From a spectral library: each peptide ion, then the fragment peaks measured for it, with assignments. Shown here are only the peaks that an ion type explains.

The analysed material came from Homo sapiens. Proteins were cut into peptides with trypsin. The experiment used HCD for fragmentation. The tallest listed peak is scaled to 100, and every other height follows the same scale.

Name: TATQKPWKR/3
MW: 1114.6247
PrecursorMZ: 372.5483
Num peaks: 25
101.07 29 Imm-Q
112.09 8 Imm-R-NH3
145.10 97 a2+
155.08 11 b2-H2O+
158.09 4 y1-NH3+
173.09 31 b2+
175.12 54 y1+
212.10 6 int TQ-H2O
230.11 25 int TQ
284.14 6 int PW
293.68 7 y4++
303.21 8 y2+
357.72 9 y5++
366.55 6 p-H2O+++
412.23 5 int KPW
413.24 17 y6-NH3++
421.75 4 y6++
472.28 37 y7++
489.30 8 y3+
498.79 14 y8-H2O++
507.80 16 y8++
569.32 6 y4-NH3+
586.35 100 y4+
714.44 31 y5+
842.50 5 y6+
Certainty: 99%